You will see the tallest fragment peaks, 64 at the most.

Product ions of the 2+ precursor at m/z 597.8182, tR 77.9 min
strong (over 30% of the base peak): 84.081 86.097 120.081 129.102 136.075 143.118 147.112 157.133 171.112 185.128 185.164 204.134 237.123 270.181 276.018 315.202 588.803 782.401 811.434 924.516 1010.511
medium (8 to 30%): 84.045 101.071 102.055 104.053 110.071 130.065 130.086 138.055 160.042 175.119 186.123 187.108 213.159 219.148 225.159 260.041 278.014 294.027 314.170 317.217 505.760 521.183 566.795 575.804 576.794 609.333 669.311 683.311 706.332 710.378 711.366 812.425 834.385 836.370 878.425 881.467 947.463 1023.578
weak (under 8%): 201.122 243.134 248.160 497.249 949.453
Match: ALEVATGVDLGK with a sodium ion in place of a proton (+21.982 Da) (unlocalised) (0.90)
Taxon: Bacillus atrophaeus
Explained peaks: 84.045 E-H2O immonium; 84.081 K-NH3 immonium; 86.097 L/I immonium; 102.055 E immonium; 129.102 y1-H2O; 130.086 y1-NH3; 147.112 y1; 157.133 a2; 185.128 b2; 186.123 y2-H2O; 187.108 y2-NH3; 204.134 y2; 314.170 b3; 317.217 y3; 497.249 y10-NH3++; 505.760 y10++; 711.366 y7; 782.401 y8; 878.425 b9; 881.467 y9; 1010.511 y10

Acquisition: Derived from Bacillus atrophaeus ATCC 9372. The sample: strain: ATCC 9372; material: spores; extract: SDS-PAGE single band, trypsin digest. The enzyme used for digestion was trypsin. Data were collected on Q Exactive HF.